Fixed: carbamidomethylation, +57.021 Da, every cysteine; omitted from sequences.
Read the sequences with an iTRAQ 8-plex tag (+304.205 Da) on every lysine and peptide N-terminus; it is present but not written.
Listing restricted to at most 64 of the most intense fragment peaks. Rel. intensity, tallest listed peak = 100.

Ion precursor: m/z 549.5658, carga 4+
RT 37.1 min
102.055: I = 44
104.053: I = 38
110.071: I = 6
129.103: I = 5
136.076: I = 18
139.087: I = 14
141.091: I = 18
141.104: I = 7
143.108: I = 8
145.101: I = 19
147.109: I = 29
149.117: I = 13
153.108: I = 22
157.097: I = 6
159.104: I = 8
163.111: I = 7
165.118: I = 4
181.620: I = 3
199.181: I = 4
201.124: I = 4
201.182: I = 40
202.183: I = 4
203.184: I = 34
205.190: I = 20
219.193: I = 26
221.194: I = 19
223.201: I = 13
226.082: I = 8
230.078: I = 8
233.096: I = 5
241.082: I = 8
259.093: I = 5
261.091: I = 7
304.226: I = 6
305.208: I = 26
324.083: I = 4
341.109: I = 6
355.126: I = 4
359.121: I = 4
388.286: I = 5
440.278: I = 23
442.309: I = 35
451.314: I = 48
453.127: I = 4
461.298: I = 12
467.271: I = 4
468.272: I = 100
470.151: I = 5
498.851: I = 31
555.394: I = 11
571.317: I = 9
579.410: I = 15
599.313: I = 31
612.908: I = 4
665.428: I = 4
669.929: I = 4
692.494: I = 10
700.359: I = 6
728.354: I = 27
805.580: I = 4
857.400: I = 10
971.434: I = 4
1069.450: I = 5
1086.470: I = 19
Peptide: YMEENDLLKK, near certain
Chemical formula: C77[13C]21H163N22[15N]3O28S | Calculated monoisotopic mass: 2194.2436 Da | Error: -4.3 ppm | Intensity explained: 55% | Bond coverage: 9 of 9 | Precursor neutral mass: 2194.234 Da | Order taken from the database: none
Ions assigned: 102.06: imm E | 104.05: imm M | 136.08: imm Y | 230.08: internal ND | 233.10: internal ME-28 | 241.08: internal EE-18 | 259.09: internal EE | 261.09: internal ME | 305.21: tag ion | 440.28: a1 | 442.31: y2^2+ | 451.31: y1 | 468.27: b1 | 498.85: y3^2+ | 555.39: y4^2+ | 571.32: a2 | 599.31: b2 | 612.91: y5^2+ | 669.93: y6^2+ | 700.36: a3 | 728.35: b3 | 857.40: b4 | 971.43: b5 | 1069.45: b6-17 | 1086.47: b6

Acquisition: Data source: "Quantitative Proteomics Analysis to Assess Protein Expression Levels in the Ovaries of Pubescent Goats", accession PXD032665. Sample: Capra hircus. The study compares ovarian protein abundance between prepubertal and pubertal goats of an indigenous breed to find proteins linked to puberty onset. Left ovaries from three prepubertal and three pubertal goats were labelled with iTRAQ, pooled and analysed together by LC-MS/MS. The sample: strain: Anhui white goat; material: ovary; itraq mix: prepubertal and pubertal ovaries. The peptides come from proteins digested with trypsin. Which instrument? Q Exactive HF.